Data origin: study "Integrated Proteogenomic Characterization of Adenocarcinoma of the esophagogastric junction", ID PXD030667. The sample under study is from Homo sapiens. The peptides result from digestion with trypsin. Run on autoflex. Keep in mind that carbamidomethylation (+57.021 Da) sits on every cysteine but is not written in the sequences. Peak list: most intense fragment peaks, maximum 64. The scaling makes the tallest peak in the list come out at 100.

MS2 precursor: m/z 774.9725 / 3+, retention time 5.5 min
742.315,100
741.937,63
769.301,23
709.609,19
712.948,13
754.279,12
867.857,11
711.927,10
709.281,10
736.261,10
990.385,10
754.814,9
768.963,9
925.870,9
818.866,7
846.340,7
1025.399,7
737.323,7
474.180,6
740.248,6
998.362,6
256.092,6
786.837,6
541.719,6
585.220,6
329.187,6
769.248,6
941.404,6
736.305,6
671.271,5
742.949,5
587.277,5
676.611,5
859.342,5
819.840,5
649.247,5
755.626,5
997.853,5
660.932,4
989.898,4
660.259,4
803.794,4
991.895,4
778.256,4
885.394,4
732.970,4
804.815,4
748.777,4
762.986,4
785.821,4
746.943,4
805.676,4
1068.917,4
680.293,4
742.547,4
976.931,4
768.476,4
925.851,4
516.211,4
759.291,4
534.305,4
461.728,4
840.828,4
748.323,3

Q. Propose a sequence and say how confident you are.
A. GESAEDKEHEEGRDS(+79.97)EEGPR
ID confidence: 99%

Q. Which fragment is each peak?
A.
256.092  b3-H2O
329.187  y3
474.180  b5
541.719  y9(2+)
587.277  y5
712.948  y18(3+)
736.261  y6-H2O
742.315  parent-H3PO4(3+)
754.279  y6
754.814  y13-H3PO4(2+)
768.963  parent-H2O(3+)
769.301  parent-NH3(3+)
803.794  y13(2+)
818.866  y14-H3PO4(2+)
819.840  b15-H3PO4(2+)
846.340  b8
859.342  y14-NH3(2+)
867.857  y14(2+)
989.898  y16(2+)
997.853  b17(2+)
998.362  b17(2+) iso1
1025.399  y8
1068.917  y18(2+)